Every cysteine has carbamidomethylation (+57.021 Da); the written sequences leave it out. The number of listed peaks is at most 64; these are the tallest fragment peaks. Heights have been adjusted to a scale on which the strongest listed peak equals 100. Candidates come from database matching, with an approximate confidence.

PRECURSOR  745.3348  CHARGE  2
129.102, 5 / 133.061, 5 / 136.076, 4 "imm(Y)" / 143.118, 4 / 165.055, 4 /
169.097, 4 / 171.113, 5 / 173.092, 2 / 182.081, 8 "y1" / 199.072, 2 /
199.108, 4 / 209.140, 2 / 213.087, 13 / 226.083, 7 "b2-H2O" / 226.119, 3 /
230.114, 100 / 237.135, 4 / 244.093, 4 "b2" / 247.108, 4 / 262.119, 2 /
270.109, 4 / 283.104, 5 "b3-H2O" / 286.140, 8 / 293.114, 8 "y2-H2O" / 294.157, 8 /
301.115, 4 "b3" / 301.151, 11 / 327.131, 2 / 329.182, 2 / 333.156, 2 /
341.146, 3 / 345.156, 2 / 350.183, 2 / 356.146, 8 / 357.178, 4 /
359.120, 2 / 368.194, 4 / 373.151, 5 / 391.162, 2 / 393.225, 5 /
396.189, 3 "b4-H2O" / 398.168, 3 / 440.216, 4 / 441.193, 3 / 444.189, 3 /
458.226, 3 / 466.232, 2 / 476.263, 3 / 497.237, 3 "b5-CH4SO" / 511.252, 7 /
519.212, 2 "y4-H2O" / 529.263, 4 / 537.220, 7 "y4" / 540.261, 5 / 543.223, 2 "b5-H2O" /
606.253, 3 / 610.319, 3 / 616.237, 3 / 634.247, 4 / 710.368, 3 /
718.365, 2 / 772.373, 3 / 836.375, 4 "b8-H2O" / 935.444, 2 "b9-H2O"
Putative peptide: ENGLM[Oxidation]GVHVPEEY (90%)
Chemical formula: C64H96N16O23S
Calculated monoisotopic mass: 1488.6555 Da
Mass error: -0.3 ppm
Intensity explained: 18%
Taxon: Caenorhabditis elegans
Order not fixed by the main ion series: E1-N2, L4-V9, P10-E12

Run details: Sample species: Caenorhabditis elegans. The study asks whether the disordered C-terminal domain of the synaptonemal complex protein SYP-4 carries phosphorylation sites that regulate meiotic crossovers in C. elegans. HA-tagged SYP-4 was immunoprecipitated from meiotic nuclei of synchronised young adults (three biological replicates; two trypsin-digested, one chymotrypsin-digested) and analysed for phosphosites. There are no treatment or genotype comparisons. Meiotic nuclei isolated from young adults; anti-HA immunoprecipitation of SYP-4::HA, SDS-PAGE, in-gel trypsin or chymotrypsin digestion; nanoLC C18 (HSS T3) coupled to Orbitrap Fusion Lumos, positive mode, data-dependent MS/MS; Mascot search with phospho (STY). Recorded for this sample: strain: syp-4::ha(ie29); gfp::cosa-1(meIs8); genotype: HA-tagged SYP-4, GFP-tagged COSA-1; material: meiotic nuclei from germline; time: young adult (48 hours after L1); medium: peptone-enriched nematode growth medium with E. coli OP50; treatment: bait: anti-HA antibody (SYP-4::HA); extract: anti-HA immunoprecipitation, in-gel digestion. The protease used was chymotrypsin.